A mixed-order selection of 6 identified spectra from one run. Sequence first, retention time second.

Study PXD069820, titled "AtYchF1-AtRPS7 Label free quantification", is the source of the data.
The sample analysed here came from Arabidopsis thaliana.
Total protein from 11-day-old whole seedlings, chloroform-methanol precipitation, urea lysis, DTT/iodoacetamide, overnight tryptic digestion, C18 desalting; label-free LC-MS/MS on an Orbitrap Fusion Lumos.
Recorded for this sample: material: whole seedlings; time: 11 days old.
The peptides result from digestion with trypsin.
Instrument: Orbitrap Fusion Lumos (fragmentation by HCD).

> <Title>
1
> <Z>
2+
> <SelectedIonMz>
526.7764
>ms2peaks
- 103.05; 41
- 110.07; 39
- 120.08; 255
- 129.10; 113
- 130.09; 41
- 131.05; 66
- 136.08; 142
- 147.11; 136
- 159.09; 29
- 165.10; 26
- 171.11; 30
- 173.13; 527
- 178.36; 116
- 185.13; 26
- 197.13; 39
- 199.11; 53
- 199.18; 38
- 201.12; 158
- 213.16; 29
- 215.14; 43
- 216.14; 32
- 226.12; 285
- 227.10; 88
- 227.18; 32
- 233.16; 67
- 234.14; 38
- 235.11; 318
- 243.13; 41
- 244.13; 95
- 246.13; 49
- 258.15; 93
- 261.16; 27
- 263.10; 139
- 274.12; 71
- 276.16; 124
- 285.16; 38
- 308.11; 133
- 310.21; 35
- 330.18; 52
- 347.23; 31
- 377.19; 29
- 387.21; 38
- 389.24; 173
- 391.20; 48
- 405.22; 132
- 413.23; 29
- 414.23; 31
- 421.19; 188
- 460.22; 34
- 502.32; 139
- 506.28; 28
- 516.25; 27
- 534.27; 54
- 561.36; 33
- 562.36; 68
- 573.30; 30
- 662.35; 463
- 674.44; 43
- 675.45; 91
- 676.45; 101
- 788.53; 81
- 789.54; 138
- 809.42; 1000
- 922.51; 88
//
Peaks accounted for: 147.11: y1 +K, 276.16: y2 +E, 389.24: y3 +I, 502.32: y4 +I, 662.35: y5 +C[+57.0215], 809.42: y6 +F, 405.22: y6++, 922.51: y7 +I, 131.05: b1 +[+43.0058]-S, 244.13: b2 +I, 391.20: b3 +F, 129.10: y1-H2O, 130.09: y1-NH3, 258.15: y2-H2O, 226.12: b2-H2O, 103.05: a1, 216.14: a2, 199.18: internal II-CO, 215.14: internal IE-CO, 227.18: internal II, 233.16: internal IF-CO, 243.13: internal IE, 246.13: internal C[+57.0215]I-CO, 261.16: internal IF, 274.12: internal C[+57.0215]I, 308.11: internal FC[+57.0215], 387.21: internal C[+57.0215]II, 421.19: internal IFC[+57.0215], 516.25: internal C[+57.0215]IIE, 534.27: internal IFC[+57.0215]I, 120.08: imm F
Ranking: {"[+43.0058]-SIFC[+57.0215]IIEK": 0.90}
tR = 60.7 min

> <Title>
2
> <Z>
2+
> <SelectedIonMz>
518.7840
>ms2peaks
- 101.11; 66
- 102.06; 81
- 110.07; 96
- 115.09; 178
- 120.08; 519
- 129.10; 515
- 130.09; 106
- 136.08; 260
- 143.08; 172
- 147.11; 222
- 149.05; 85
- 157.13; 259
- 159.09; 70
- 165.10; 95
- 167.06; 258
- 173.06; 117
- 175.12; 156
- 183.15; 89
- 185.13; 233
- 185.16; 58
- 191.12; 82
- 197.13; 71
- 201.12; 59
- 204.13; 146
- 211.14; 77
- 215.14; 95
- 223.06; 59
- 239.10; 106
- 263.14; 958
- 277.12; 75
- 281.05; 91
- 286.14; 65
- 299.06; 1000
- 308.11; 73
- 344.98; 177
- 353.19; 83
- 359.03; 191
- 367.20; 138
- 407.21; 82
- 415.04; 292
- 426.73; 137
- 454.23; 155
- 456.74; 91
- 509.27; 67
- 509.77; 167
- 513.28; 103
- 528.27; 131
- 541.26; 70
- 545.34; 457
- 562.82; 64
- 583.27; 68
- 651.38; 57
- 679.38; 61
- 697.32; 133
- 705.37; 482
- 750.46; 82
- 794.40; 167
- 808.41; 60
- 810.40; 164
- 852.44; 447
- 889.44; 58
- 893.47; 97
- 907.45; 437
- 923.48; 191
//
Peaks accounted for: 175.12: y1 +R, 545.34: y5, 705.37: y6 +C[+57.0215], 353.19: y6++, 852.44: y7 +F, 426.73: y7++, 923.48: y8 +A, 185.13: b2 +LA, 157.13: a2, 120.08: imm F
Ranking: {"LAFC[+57.0215]GSLLR": 0.99}
tR = 41.9 min

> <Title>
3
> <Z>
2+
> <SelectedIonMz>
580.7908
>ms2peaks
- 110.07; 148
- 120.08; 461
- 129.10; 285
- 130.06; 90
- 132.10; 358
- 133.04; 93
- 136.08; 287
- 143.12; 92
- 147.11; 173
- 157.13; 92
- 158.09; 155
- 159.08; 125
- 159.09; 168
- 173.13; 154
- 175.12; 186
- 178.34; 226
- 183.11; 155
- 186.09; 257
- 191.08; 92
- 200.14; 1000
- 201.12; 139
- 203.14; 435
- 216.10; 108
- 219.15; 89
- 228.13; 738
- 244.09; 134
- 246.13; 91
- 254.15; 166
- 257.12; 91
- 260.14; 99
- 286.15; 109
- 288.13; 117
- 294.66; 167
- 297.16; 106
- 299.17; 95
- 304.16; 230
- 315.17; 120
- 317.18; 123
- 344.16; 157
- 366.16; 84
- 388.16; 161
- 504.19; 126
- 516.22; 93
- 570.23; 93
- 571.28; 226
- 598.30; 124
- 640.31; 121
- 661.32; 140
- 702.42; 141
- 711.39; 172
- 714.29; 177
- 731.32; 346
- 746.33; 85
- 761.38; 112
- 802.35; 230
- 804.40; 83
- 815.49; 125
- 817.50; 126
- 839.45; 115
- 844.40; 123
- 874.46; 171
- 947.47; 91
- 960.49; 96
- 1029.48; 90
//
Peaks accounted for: 132.10: y1 +L, 203.14: y2 +A, 317.18: y3 +N, 228.13: b2 +NL, 315.17: b3 +S, 571.28: b5 +QQ, 731.32: b6 +C[+57.0215], 844.40: b7 +L, 1029.48: b9 +NA, 299.17: y3-H2O, 297.16: b3-H2O, 714.29: b6-NH3, 200.14: a2, 344.16: internal SQQ, 388.16: internal C[+57.0215]LN, 504.19: internal SQQC[+57.0215], 516.22: internal QC[+57.0215]LN, 133.04: imm C(cam)
Ranking: {"NLSQQC[+57.0215]LNAL": 0.99}
tR = 39.7 min

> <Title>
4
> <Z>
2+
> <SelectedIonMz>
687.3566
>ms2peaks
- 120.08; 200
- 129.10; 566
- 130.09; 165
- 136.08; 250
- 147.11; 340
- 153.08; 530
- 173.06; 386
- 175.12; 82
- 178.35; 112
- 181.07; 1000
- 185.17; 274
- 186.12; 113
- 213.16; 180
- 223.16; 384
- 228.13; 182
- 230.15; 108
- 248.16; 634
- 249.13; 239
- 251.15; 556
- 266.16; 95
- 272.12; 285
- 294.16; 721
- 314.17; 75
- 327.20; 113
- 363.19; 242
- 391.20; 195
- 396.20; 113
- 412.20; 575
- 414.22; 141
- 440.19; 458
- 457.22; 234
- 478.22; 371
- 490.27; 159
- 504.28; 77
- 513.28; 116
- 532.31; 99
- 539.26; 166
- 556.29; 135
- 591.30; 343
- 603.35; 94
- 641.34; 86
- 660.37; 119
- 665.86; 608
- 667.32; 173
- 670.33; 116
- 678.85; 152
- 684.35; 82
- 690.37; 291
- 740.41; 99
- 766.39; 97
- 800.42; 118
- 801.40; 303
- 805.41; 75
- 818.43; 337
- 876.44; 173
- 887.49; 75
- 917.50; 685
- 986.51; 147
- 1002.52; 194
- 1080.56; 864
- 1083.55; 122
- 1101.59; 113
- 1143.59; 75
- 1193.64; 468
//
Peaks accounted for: 147.11: y1 +K, 248.16: y2 +T, 363.19: y3 +D, 478.22: y4 +D, 591.30: y5 +I, 690.37: y6 +V, 818.43: y7 +Q, 917.50: y8 +V, 1080.56: y9 +Y, 1193.64: y10 +L, 181.07: b1 +[+43.0058]-H, 294.16: b2 +L, 457.22: b3 +Y, 556.29: b4 +V, 684.35: b5 +Q, 129.10: y1-H2O, 130.09: y1-NH3, 230.15: y2-H2O, 800.42: y7-H2O, 801.40: y7-NH3, 667.32: b5-NH3, 766.39: b6-NH3, 153.08: a1, 266.16: a2, 678.85: parent-NH3++, 185.17: internal VI-CO, 213.16: internal VI, 228.13: internal VQ, 327.20: internal VQV, 391.20: internal YVQ, 490.27: internal YVQV, 504.28: internal LYVQ, 136.08: imm Y
Ranking: {"[+43.0058]-HLYVQVIDDTK": 0.90}
tR = 40.8 min

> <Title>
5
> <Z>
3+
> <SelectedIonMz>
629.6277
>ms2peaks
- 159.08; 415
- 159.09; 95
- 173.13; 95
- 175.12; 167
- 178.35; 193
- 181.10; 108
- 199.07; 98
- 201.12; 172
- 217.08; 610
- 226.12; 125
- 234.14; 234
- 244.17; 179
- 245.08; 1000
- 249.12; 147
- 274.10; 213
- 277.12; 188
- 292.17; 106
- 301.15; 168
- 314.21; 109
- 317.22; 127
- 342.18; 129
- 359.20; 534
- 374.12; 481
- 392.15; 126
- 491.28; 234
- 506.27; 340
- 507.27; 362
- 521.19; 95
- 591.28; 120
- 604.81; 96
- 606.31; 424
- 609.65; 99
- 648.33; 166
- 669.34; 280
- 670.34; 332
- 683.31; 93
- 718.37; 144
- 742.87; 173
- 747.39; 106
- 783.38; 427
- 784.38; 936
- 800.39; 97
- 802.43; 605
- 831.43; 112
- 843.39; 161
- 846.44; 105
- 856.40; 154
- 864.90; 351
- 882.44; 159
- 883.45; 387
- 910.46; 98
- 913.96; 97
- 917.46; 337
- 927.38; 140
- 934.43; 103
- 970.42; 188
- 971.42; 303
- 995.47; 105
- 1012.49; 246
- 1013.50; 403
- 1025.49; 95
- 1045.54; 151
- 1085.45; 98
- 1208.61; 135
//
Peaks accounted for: 234.14: y2 +SK, 491.28: y5 +GSI, 606.31: y6 +D, 802.43: y8 +PV, 917.46: y9 +D, 1045.54: y10 +K, 1208.61: y11 +Y, 604.81: y11++, 669.34: y12++ +E, 742.87: y13++ +F, 864.90: y15++ +DE, 159.08: b2 +SA, 274.10: b3 +D, 970.42: b8, 1085.45: b9 +D, 856.40: y15-NH3++, 392.15: internal DEF, 521.19: internal DEFE
Ranking: {"SADEFEYKDPVDGSISK": 0.99}
tR = 30.5 min

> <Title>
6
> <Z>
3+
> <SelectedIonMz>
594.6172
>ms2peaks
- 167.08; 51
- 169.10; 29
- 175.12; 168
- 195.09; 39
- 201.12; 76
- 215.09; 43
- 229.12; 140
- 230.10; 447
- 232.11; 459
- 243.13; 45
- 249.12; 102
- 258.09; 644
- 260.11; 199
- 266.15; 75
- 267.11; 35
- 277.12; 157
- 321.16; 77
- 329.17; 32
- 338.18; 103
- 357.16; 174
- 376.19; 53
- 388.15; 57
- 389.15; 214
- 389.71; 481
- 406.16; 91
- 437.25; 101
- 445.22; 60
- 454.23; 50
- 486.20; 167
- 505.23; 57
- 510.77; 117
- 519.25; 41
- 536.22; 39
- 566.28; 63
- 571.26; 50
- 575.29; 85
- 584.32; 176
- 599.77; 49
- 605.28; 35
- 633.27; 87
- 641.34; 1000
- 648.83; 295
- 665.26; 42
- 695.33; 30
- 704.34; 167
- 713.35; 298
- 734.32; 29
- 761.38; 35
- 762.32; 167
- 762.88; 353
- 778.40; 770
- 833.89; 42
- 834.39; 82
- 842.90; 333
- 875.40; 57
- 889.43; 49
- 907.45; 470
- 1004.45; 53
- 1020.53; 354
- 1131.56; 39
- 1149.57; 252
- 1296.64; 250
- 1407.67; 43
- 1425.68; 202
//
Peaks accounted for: 175.12: y1 +R, 338.18: y2 +Y, 437.25: y3 +V, 584.32: y4 +F, 641.34: y5 +G, 778.40: y6 +H, 389.71: y6++, 907.45: y7 +E, 454.23: y7++, 1020.53: y8 +L, 510.77: y8++, 1149.57: y9 +E, 575.29: y9++, 1296.64: y10 +F, 648.83: y10++, 1425.68: y11 +E, 713.35: y11++, 762.88: y12++ +V, 842.90: y13++ +C[+57.0215], 258.09: b2 +PC[+57.0215], 357.16: b3 +V, 486.20: b4 +E, 633.27: b5 +F, 762.32: b6 +E, 875.40: b7 +L, 1004.45: b8 +E, 571.26: b9++ +H, 599.77: b10++ +G, 321.16: y2-NH3, 761.38: y6-NH3, 889.43: y7-H2O, 445.22: y7-H2O++, 1131.56: y9-H2O, 566.28: y9-H2O++, 1407.67: y11-H2O, 704.34: y11-H2O++, 833.89: y13-H2O++, 834.39: y13-NH3++, 230.10: a2, 329.17: a3, 605.28: a5, 734.32: a6, 195.09: internal HG, 201.12: internal VE-CO, 229.12: internal VE, 232.11: internal C[+57.0215]V-CO, 243.13: internal EL, 249.12: internal EF-CO, 260.11: internal C[+57.0215]V, 267.11: internal EH, 277.12: internal EF, 376.19: internal VEF, 388.15: internal EFE-H2O, 389.15: internal C[+57.0215]VE, 406.16: internal EFE, 505.23: internal VEFE, 519.25: internal EFEL, 536.22: internal C[+57.0215]VEF
Ranking: {"PC[+57.0215]VEFELEHGFVYR": 0.99}
tR = 57.2 min